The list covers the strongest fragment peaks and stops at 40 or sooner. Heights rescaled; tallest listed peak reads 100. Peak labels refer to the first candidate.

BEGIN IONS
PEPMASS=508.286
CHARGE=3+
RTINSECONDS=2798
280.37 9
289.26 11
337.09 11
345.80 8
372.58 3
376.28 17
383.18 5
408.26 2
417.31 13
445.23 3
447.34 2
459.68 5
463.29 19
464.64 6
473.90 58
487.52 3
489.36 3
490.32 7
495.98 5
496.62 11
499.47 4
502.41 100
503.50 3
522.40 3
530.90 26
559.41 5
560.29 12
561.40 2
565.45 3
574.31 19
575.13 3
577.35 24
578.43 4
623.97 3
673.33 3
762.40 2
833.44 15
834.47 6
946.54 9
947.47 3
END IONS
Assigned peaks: 376.28 is y1 +K[TMT6plex]; 463.29 is y2 +S; 577.35 is y3 +N; 289.26 is y3 2+; 345.80 is y4 2+ +L; 762.40 is b6; 833.44 is b7 +A; 946.54 is b8 +L; 473.90 is b8 2+; 530.90 is b9 2+ +N; 574.31 is b10 2+ +S; 445.23 is y2-H2O; 559.41 is y3-H2O; 560.29 is y3-NH3; 337.09 is b5-H2O 2+; 502.41 is prec-H2O 3+; 561.40 is y3-NH3 isotope; 578.43 is y3 isotope; 834.47 is b7 isotope; 947.47 is b8 isotope
Proposed sequence: LREYEAALNSK[TMT6plex], almost certain, 99%
Elemental formula: C64[13C]4H112N17[15N]O21
Calculated monoisotopic mass: 1521.8354 Da
Intensity explained: 79%
Backbone bonds with an ion: 5 of 10
Source protein: Lamin-B1 (LMNB1, P20700)

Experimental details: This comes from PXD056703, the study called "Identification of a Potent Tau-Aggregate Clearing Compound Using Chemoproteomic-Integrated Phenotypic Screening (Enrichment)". The sample was taken from Homo sapiens. Recorded for this sample: strain: SH-SY5Y; material: cell lysate; extract: streptavidin enrichment of probe-labelled proteins. The peptides result from digestion with trypsin. Data were collected with CID fragmentation on Orbitrap Fusion Lumos. Fragment m/z values are accurate only to about 0.5.